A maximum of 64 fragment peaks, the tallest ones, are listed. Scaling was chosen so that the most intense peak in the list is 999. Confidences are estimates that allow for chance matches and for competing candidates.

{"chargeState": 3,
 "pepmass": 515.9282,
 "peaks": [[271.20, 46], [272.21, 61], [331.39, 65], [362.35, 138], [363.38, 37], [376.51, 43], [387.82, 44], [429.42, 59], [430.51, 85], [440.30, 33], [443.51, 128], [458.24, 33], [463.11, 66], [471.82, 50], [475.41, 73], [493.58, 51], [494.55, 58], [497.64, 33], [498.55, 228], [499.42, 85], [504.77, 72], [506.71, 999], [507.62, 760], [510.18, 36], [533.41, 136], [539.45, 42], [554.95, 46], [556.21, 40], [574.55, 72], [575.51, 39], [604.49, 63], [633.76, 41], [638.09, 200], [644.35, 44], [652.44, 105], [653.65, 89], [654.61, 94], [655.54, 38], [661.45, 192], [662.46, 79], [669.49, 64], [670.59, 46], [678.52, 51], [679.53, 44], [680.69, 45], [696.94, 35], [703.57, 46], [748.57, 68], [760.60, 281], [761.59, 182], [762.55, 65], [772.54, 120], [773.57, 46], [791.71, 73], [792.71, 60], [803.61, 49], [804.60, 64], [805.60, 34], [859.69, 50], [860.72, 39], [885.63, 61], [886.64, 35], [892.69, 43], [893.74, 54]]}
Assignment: KNSVEVDLGANM(+15.99)PR
Chance of being right: 99%
Runners-up: none in contention
Modifications: oxidation on M12 | Theoretical neutral mass: 1544.7617 Da | Error: +0.7 ppm | Backbone bonds with an ion: 7 of 13 | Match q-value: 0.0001 | Neutral mass: 1544.763 Da
Fragment assignments:
y2: 272.21
b4: 429.42
b8^2: 443.51
b10-H2O^2: 498.55
y4: 533.41
y5: 604.49
b12^2: 638.09
y12^2: 652.44
y6: 661.45
y6+i: 662.46
b7: 772.54
b7+i: 773.57
b8: 885.63
b8+i: 886.64

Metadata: The biological material was derived from Selaginella moellendorffii. Experimental condition: run type: fraction series; material: green tissue; extract: native protein extract, size exclusion chromatography; fraction: SEC fraction 26. The proteins were cleaved with trypsin. Spectra from Orbitrap Fusion Lumos. Fragment masses are of low resolution, good to about 0.5 m/z.